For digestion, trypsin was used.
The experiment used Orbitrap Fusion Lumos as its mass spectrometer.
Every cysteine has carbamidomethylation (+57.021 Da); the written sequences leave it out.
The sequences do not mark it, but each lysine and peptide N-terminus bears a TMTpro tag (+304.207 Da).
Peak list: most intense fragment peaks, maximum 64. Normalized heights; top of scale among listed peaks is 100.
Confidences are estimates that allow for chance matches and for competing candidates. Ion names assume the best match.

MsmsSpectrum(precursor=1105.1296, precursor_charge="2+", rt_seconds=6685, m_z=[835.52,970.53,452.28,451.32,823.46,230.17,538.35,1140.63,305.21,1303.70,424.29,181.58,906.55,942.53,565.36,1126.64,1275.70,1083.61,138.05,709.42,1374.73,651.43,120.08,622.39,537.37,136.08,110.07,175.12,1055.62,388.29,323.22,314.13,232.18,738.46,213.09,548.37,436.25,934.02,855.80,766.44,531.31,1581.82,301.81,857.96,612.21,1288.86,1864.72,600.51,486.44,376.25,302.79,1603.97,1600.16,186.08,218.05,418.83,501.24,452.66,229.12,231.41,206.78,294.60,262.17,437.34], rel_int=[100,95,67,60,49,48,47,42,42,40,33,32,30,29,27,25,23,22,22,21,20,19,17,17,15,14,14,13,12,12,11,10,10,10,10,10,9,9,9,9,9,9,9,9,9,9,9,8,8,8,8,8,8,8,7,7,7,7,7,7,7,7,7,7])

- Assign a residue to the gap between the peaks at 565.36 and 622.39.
  Subtraction gives 57.03, which matches the residue mass of glycine (G) (57.02).

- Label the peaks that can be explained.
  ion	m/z
imm F	120.08
imm Y	136.08
whole tag	305.21
a1	424.29
y1	451.32
b1	452.28
a2	537.37
y2	538.35
b2	565.36
b3	622.39
y3	651.43
b4	709.42
y4	738.46
b5	766.44
b6	823.46
y5	835.52
y6	906.55
a7	942.53
b7	970.53
a8	1055.62
b8	1083.61
y8	1126.64
b9	1140.63
a10	1275.70
b10	1303.70
b11	1374.73

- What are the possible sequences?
  FLGSGGFIGYAPSLSK (confident, 99%)

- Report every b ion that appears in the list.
  b1, b2, b3, b4, b5, b6, b7, b8, b9, b10 and b11.